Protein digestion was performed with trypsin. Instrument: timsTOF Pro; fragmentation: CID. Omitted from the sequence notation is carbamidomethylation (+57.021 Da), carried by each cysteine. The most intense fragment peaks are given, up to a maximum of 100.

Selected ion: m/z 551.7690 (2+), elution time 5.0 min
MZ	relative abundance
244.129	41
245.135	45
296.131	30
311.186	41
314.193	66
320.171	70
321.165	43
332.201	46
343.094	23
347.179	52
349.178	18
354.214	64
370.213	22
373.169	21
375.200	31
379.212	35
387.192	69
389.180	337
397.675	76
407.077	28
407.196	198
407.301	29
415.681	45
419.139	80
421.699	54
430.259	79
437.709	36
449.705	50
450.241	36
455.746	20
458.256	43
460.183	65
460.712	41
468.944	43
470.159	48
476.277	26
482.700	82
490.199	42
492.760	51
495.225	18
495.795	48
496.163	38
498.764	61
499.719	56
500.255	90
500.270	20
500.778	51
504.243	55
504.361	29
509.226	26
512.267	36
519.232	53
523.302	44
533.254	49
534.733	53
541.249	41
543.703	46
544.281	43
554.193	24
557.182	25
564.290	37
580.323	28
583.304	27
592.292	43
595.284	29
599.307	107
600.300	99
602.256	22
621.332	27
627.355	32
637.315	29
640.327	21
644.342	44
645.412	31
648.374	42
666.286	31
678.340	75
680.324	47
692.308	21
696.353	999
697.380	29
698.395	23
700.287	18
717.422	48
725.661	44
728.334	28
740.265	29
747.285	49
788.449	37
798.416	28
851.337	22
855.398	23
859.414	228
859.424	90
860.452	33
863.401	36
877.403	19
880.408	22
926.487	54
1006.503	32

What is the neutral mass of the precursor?
Result 1101.523 Da; calc: (m/z − 1.00728) × 2.

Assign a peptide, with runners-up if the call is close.
DKYPSHAER
Estimated probability: 98%

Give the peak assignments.
b2 = 244.129, y3 = 375.200, b3-H2O = 389.180, b3 = 407.196, y7-NH3++ = 421.699, y4-NH3 = 495.225, b4 = 504.243, y4 = 512.267, y6-H2O = 678.340, y6 = 696.353, b6 = 728.334, y7 = 859.414

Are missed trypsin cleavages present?
Missed sites: 1, after K2.

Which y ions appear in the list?
y3, y4, y6 and y7.

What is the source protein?
Uncharacterized protein (At3g46630, A0A384KCV6), residues 188 to 196.

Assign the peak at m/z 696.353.
m/z 696.353, ion y6, the last 6 residues (PSHAER), charge 1+.